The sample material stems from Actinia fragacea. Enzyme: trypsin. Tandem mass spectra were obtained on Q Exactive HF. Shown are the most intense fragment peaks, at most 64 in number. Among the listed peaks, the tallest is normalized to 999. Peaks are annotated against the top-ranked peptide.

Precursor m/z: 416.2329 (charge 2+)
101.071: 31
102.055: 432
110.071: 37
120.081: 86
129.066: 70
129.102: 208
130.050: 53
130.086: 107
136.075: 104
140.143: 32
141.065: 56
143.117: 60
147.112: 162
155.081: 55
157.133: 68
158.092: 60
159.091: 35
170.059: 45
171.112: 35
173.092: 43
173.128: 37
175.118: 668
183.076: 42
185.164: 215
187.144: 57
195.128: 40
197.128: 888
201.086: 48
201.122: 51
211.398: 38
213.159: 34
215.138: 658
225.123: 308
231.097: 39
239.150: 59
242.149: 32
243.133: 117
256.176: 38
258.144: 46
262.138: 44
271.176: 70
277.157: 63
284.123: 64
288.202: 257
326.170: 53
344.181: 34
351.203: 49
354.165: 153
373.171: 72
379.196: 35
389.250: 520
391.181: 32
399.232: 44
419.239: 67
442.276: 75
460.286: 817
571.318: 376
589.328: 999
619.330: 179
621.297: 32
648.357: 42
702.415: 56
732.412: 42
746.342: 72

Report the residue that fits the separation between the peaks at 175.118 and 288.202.
The distance between the peaks is 113.084, which fits the residue mass of leucine or isoleucine (L/I), 113.084.

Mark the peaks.
| m/z | ion |
|---|---|
| 175.118 | y1 +R |
| 288.202 | y2 +I |
| 389.250 | y3 +T |
| 460.286 | y4 +A |
| 589.328 | y5 +E |
| 702.415 | y6 +L |
| 243.133 | b2 +EL |
| 158.092 | y1-NH3 |
| 271.176 | y2-NH3 |
| 442.276 | y4-H2O |
| 571.318 | y5-H2O |
| 225.123 | b2-H2O |
| 354.165 | b3-H2O |
| 102.055 | a1 |
| 215.138 | a2 |
| 344.181 | a3 |
| 155.081 | int AT-H2O |
| 173.092 | int AT |
| 183.076 | int EA-H2O |
| 201.086 | int EA |

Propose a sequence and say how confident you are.
ELEATIR (prob. 0.99)

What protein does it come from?
Flotillin-1-like (LOC116308665, A0A6P8JF55, Actinia tenebrosa), residues 280 to 286.